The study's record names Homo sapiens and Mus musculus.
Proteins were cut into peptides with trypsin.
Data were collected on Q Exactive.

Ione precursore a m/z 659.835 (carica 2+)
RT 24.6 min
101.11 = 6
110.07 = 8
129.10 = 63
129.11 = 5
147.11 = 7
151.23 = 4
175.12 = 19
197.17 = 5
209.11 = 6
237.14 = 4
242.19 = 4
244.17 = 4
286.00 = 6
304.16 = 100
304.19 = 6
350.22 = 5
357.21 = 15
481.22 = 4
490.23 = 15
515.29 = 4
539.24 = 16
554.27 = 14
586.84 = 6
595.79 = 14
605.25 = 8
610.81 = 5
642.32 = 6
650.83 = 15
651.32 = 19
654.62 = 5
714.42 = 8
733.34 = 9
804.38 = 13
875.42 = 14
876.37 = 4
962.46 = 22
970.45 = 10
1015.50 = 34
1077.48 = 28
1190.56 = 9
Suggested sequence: KLDSAAKDADER (prob. 99%)
Mods: none
Formula: C53H91N17O22
Share of listed intensity explained: 68%
Backbone bonds with an ion: 10 of 11
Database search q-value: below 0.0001
Neutral mass: 1317.655 Da
Order taken from the database: A9-D10
Labelled peaks:
101.11 = 6 [a1]
110.07 = 8 [n/a]
129.10 = 63 [n/a]
129.11 = 5 [n/a]
147.11 = 7 [n/a]
151.23 = 4 [n/a]
175.12 = 19 [y1]
197.17 = 5 [n/a]
209.11 = 6 [n/a]
237.14 = 4 [n/a]
242.19 = 4 [b2]
244.17 = 4 [n/a]
286.00 = 6 [n/a]
304.16 = 100 [y2]
304.19 = 6 [n/a]
350.22 = 5 [n/a]
357.21 = 15 [b3]
481.22 = 4 [n/a]
490.23 = 15 [y4]
515.29 = 4 [b5]
539.24 = 16 [y10++]
554.27 = 14 [n/a]
586.84 = 6 [n/a]
595.79 = 14 [y11++]
605.25 = 8 [y5]
610.81 = 5 [n/a]
642.32 = 6 [n/a]
650.83 = 15 [parent-H2O++]
651.32 = 19 [parent-NH3++]
654.62 = 5 [n/a]
714.42 = 8 [b7]
733.34 = 9 [y6]
804.38 = 13 [y7]
875.42 = 14 [y8]
876.37 = 4 [n/a]
962.46 = 22 [y9]
970.45 = 10 [n/a]
1015.50 = 34 [b10]
1077.48 = 28 [y10]
1190.56 = 9 [y11]